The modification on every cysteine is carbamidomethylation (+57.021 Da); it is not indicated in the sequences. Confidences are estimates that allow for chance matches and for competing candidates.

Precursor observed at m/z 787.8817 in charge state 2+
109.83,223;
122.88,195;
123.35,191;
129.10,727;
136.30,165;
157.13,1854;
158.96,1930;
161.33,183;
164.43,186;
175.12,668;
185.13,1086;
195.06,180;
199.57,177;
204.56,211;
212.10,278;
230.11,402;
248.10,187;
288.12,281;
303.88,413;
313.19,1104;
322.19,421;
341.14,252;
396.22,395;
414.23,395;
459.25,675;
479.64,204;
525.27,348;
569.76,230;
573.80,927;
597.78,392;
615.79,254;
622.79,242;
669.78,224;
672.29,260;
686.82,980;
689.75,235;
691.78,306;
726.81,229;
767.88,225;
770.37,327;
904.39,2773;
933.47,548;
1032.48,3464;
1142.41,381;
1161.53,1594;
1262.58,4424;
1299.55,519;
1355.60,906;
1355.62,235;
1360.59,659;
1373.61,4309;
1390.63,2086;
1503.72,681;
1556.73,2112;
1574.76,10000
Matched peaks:
mz,ion
175.12,y1
322.19,y2
459.25,y3
904.39,y7
1032.48,y8
1161.53,y9
1262.58,y10
1390.63,y11
1503.72,y12
185.13,b2
313.19,b3
414.23,b4
622.79,y10-18(2+)
1373.61,y11-17
686.82,y11-18(2+)
396.22,b4-18
525.27,b5-18
157.13,a2
1574.76,precursor
212.10,int QT-18
230.11,int QT
Best candidate: AIQTEKDSNEHFR - secure, 99%
PTMs: none
Error: +0.2 ppm
Matched intensity: 72%
Backbone bonds with an ion: 9 of 12
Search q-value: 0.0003
Protein: Uncharacterized protein (NVIE_007020, A0A060HI14)
Residues: 119-131
Taxon: Nitrososphaera viennensis
Stretches of unproven order: D7-E10

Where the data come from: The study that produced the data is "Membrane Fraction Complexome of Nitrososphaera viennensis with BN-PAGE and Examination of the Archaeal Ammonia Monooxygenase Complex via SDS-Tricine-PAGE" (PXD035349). Material from Nitrososphaera viennensis EN76 was analysed. Sample details: strain: EN76; material: membrane fraction; medium: freshwater medium with ammonium chloride and pyruvate; setting: continuous bioreactor culture; extract: n-dodecyl-beta-D-maltoside solubilised membrane proteins, gel bands. Protein cleavage by trypsin. Acquired on Q Exactive HF. Where isotope peaks gave a fragment's charge, it was converted to its singly charged m/z.